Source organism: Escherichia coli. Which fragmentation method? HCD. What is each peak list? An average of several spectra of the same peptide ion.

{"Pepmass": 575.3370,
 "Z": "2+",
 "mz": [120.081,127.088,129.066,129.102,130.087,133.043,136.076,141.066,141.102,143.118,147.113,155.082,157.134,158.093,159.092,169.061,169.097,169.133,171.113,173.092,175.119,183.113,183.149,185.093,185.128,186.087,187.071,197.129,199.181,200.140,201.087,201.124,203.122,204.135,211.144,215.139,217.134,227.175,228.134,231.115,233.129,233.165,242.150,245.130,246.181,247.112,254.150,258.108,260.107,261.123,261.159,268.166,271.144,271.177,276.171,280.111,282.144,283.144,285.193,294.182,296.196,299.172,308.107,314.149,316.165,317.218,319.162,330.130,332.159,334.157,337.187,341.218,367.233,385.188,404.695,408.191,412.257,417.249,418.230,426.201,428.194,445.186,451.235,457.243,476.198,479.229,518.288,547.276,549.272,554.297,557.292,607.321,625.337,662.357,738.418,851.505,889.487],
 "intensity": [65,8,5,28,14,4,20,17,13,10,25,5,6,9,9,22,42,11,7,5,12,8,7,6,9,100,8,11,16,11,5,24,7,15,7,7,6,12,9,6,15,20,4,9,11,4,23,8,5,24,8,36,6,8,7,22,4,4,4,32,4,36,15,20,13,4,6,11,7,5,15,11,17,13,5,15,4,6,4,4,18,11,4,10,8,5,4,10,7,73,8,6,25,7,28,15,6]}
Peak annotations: y1 (147.113) | y2 (294.182) | y3 (457.243) | y4 (554.297) | y5 (625.337) | y6 (738.418) | y7 (851.505) | b2 (186.087) | b3 (299.172) | b4 (412.257) | y1-18 (129.102) | y1-17 (130.087) | y2-18 (276.171) | b2-17 (169.061) | b3-17 (282.144) | a2 (158.093) | a3 (271.177) | internal APY (332.159) | internal NLL (341.218) | internal PYF (408.191) | internal APYF (479.229) | F immonium (120.081) | Y immonium (136.076)
Putative peptide: ANLLLAPYFK
Assignment confidence: 99%
Formula: C57H88N12O13; Theoretical neutral mass: 1148.6594 Da; Intensity explained: 42%; Protein's organism: Escherichia coli